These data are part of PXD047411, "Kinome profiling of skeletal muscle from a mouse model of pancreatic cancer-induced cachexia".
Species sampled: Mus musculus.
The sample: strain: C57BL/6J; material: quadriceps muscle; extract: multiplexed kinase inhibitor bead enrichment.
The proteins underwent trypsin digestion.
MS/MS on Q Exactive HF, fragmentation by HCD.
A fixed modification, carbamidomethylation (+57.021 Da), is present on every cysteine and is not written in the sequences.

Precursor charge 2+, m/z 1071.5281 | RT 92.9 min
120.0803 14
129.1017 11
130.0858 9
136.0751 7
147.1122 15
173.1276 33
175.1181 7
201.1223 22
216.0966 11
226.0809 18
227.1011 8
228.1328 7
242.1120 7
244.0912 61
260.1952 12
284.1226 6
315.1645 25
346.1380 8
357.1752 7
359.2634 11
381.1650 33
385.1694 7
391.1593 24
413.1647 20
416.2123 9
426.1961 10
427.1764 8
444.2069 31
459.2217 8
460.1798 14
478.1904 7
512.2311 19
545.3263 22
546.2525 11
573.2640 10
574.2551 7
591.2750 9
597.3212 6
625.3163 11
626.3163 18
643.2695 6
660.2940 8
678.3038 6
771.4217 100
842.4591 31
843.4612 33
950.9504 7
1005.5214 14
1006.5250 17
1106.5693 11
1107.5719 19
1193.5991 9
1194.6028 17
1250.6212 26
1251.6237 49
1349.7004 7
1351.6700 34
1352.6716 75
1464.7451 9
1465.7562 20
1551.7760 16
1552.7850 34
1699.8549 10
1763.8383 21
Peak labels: 147.1122 = y1 | 260.1952 = y2 | 359.2634 = y3 | 545.3263 = y5 | 771.4217 = y7 | 842.4591 = y8 | 1005.5214 = y9 | 1106.5693 = y10 | 1193.5991 = y11 | 1250.6212 = y12 | 1351.6700 = y13 | 1464.7451 = y14 | 1551.7760 = y15 | 201.1223 = b2 | 315.1645 = b3 | 444.2069 = b4 | 591.2750 = b5 | 678.3038 = b6 | 129.1017 = y1-H2O | 130.0858 = y1-NH3 | 426.1961 = b4-H2O | 427.1764 = b4-NH3 | 573.2640 = b5-H2O | 660.2940 = b6-H2O | 173.1276 = a2 | 416.2123 = a4 | 216.0966 = internal NE-CO | 226.0809 = internal NE-H2O | 227.1011 = internal PE | 228.1328 = internal LN | 244.0912 = internal NE | 284.1226 = internal PEG | 357.1752 = internal LNE | 391.1593 = internal NEF | 413.1647 = internal PEGE | 478.1904 = internal NEFS | 512.2311 = internal PEGEV | 625.3163 = internal PEGEVL | 120.0803 = imm(F) | 136.0751 = imm(Y) | 843.4612 = y8 iso1 | 1006.5250 = y9 iso1
Peptide matches:
  SLNEFSITGSTYAPEGEVLK: 0.99
Mods: none
Molecular formula: C95H148N22O34
Theoretical neutral mass: 2141.0528 Da
Backbone bonds with an ion: 16 of 19
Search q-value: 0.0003
Source protein: Sarcoplasmic/endoplasmic reticulum calcium ATPase 1 (Atp2a1, Q8R429)
Protein's organism: Mus musculus
Neutral mass: 2141.042 Da
Termini: one end was not made by the enzyme